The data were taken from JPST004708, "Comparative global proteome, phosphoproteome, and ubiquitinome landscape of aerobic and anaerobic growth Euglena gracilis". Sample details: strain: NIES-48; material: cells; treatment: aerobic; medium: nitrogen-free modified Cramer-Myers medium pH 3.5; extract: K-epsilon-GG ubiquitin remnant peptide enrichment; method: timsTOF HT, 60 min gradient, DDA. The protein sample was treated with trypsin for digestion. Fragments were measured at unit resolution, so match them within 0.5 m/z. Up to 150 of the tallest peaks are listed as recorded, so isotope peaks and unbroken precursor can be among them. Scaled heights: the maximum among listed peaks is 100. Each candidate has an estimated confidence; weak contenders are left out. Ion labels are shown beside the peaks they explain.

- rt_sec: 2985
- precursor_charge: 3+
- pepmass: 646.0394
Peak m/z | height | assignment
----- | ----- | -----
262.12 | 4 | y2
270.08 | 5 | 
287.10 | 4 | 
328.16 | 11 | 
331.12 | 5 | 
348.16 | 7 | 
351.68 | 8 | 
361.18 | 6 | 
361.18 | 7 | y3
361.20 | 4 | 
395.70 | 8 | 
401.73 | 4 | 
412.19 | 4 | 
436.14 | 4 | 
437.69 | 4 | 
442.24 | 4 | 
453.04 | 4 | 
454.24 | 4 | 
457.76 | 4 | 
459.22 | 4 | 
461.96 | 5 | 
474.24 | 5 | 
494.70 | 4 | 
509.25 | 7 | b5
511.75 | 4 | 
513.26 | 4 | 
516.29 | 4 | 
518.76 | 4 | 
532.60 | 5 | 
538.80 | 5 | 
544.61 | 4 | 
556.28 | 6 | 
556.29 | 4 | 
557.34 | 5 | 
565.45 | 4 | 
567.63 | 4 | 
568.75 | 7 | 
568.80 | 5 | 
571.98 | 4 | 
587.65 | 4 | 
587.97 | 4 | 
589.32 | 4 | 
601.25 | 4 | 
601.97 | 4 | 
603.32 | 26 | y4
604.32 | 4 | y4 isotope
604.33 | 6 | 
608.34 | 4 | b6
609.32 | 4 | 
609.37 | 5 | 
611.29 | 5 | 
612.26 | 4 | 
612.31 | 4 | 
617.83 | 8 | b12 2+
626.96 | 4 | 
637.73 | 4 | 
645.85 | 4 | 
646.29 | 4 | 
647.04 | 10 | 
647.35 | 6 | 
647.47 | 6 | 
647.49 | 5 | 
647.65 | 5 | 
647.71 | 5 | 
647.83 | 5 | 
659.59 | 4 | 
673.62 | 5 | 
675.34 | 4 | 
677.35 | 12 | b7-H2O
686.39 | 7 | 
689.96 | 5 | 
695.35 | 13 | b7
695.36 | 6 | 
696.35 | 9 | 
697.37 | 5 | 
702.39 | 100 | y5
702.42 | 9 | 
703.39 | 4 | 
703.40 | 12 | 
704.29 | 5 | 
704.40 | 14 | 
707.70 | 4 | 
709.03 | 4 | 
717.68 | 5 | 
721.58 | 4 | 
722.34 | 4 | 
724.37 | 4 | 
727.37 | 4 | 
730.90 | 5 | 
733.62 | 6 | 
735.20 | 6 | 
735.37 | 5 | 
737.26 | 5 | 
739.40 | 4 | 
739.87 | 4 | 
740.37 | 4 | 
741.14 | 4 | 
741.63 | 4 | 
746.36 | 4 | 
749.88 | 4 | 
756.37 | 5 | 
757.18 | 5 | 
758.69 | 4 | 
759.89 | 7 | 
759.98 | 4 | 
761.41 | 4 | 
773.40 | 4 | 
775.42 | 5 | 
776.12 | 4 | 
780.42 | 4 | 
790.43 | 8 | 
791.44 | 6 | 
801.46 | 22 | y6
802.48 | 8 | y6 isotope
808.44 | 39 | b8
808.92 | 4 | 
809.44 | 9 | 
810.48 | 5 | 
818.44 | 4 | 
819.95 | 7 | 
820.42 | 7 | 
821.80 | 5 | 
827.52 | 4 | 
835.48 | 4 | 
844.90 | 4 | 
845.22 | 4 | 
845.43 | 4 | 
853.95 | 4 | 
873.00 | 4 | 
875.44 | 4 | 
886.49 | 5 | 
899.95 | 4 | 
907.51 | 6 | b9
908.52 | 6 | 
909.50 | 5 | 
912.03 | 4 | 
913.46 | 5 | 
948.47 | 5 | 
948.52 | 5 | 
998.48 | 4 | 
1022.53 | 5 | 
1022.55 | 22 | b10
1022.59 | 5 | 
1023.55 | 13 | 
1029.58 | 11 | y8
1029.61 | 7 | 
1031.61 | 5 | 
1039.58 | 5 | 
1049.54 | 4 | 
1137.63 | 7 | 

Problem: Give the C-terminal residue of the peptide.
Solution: Lysine, K.

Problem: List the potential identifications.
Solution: VPTPNVSIVDLVVK[+114.0429]VDK
ID confidence: 0.99

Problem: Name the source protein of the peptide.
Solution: Glyceraldehyde-3-phosphate dehydrogenase (A0A0S3IUP6), residues 360 to 376; the same sequence is also encoded elsewhere (other genes: 1).

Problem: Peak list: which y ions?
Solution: y2, y3, y4, y5, y6 and y8.

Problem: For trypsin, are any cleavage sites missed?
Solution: No missed cleavages.